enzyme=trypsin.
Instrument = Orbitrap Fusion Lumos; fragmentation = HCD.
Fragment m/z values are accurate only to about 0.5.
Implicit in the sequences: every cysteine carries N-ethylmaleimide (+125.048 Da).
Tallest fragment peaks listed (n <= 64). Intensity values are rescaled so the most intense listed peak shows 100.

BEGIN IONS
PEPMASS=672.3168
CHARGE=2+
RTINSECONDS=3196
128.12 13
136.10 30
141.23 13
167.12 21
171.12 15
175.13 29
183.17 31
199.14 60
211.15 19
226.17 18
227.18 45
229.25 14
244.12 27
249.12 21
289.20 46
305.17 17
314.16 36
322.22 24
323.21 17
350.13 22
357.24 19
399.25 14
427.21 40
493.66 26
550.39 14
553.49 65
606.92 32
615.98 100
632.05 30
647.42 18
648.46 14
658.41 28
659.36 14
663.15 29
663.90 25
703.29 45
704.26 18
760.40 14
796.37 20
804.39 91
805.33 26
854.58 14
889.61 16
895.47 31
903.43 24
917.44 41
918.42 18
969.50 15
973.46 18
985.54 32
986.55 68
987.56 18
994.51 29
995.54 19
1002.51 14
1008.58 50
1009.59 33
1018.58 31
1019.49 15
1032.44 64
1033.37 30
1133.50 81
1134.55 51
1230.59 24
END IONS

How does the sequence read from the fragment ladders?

Precursor neutral mass is 1342.619 Da (m/z 672.3168, charge state 2+).

From the C-terminus, the y series, with water plus one proton (19.018) as its origin:
y1 175.13: +156.11 = R
y2 289.20: +114.07 = N
y? 703.29: +414.09 = a gap (could be C(+125.05) + W, in either order)
y? 804.39: +101.10 = T
y? 917.44: +113.05 = L/I
y? 1032.44: +115.00 = D
y? 1133.50: +101.06 = T
y? 1230.59: +97.09 = P
What is left from the last y ion to MH+: 113.04 = L/I

For the b series, read from the N-terminus and start from a proton (1.007):
b2 211.15: +210.14 = a gap (could be L/I + P, in either order)
b4 427.21: +216.06 = a gap (could be D + T, or E + S, in either order)

Result: LPTDLT<gap 414.09>NR, incomplete where a mass is shown. L = Leu or Ile.

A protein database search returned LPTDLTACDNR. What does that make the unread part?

414.09: AC[+125.0477]D, 414.121 by calculation
Peptide mass: 1342.619 Da (calculated).

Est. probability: 99%
Interpreted peaks: 175.13 (y1), 183.17 (a2), 211.15 (b2), 289.20 (y2), 399.25 (a4), 427.21 (b4), 615.98 (y10²⁺), 663.15 (precursor-H2O²⁺), 703.29 (y5), 704.26 (y5 M+1), 804.39 (y6), 805.33 (y6 M+1), 917.44 (y7), 918.42 (y7 M+1), 1032.44 (y8), 1033.37 (y8 M+1), 1133.50 (y9), 1134.55 (y9 M+1), 1230.59 (y10)